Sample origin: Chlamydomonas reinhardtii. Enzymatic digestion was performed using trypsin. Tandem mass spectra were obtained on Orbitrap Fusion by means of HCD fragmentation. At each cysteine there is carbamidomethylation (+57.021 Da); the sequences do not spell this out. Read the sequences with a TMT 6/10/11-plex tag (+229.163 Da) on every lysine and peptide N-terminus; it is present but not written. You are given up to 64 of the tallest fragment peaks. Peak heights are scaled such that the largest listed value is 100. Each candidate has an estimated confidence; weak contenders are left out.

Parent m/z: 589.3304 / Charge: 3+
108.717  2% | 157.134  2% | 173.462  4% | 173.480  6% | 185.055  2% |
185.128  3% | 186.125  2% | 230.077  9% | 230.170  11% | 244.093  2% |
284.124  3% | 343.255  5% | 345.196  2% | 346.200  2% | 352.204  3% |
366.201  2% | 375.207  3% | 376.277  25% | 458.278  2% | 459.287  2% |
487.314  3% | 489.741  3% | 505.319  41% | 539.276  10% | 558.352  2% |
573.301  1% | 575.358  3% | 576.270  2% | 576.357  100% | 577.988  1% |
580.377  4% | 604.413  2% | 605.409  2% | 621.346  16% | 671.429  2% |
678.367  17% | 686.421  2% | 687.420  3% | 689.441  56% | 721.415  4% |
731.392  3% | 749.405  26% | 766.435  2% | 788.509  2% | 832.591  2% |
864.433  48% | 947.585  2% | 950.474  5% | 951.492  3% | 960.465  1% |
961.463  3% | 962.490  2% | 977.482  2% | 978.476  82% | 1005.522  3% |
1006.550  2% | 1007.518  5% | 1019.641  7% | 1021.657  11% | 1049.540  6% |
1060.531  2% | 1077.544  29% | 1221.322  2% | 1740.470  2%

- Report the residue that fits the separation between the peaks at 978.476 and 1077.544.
  The spacing comes out at 99.068. That corresponds to valine (V), residue mass 99.068.

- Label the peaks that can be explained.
  376.28	y1
505.32	y2
576.36	y3
689.44	y4
788.51	y5
343.26	b1
621.35	b3
678.37	b4
749.41	b5
864.43	b6
978.48	b7
1077.54	b8
487.31	y2-18
558.35	y3-18
671.43	y4-18
731.39	b5-18
960.47	b7-18
721.42	a5
950.47	a7
157.13	int IA-28
185.13	int IA
230.08	int N[+0.9840]N
244.09	int DGA
230.17	intact tag

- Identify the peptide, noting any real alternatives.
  {"LYDGAN[+0.9840]NVIAEK": "98%"}

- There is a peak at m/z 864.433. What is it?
  You are looking at b6 at m/z 864.433, which corresponds to the first 6 residues (LYDGAN), charge 1+.

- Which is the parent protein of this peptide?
  Mastigoneme-like protein (Q8LRM7), residues 363 to 374 (shared; other genes: 1).

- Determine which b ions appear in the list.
  b1, b3, b4, b5, b6, b7 and b8.

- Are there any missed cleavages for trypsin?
  The peptide contains none.